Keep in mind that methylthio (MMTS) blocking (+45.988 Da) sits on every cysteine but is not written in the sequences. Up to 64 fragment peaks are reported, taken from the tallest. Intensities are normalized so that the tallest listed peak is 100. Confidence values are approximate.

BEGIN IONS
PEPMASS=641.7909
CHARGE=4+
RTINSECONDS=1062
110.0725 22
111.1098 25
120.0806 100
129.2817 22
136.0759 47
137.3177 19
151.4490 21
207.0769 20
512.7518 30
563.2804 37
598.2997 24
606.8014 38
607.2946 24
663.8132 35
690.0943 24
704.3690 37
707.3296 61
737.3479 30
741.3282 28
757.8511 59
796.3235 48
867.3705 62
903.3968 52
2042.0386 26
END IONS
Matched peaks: [(110.0725, "H immonium"), (120.0806, "F immonium"), (136.0759, "Y immonium"), (512.7518, "y9 2+"), (563.2804, "y10 2+"), (606.8014, "y11 2+"), (663.8132, "y12 2+"), (707.3296, "y13 2+"), (737.3479, "y6"), (757.8511, "y14 2+"), (903.3968, "b8")]
Rank 1: LTDHSGEYFTSNSTSSLNHHSSR
Reliability: probable, 90%
Other contenders: -
Modified residues: none
Elemental formula: C106H158N34O41
Error: +0.8 ppm
Backbone bonds with an ion: 8 of 22
Protein match: Serine/threonine-protein phosphatase PP-Z1 (PPZ1, P26570)
Protein's organism: Saccharomyces cerevisiae
Precursor neutral mass: 2563.134 Da

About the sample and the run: The material is from Saccharomyces cerevisiae. Recorded for this sample: material: mitochondria; method: Orbitrap Exploris 480, DDA positive mode. The digest was prepared with trypsin.